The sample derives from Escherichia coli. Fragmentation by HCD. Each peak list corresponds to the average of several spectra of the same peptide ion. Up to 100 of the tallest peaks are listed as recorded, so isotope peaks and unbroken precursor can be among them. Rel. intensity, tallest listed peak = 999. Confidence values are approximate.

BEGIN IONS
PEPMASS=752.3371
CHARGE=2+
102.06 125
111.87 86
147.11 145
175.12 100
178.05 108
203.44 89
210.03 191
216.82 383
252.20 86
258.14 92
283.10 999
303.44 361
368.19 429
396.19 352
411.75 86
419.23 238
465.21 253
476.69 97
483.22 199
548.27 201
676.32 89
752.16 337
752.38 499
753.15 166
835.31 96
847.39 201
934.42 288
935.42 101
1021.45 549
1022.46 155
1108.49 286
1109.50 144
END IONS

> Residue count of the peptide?
15 residues.

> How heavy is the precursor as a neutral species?
The neutral mass is 1502.660 Da, from (m/z − 1.00728) × 2.

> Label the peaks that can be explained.
102.06,immonium E
147.11,y1
258.14,y2-NH3
283.10,b3
368.19,a4
396.19,b4
419.23,y4
465.21,b5-H2O
483.22,b5
548.27,y5
676.32,y6
847.39,y8
934.42,y9
935.42,y9 isotope
1021.45,y10
1022.46,y10 isotope
1108.49,y11
1109.50,y11 isotope

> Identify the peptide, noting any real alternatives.
Q[Gln->pyro-Glu]GNLSSSGNQEGSQK
Assignment confidence: high

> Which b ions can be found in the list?
b3, b4 and b5.

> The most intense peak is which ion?
The ion b3 gives the peak at m/z 283.10; it corresponds to the first 3 residues (QGN), charge 1+.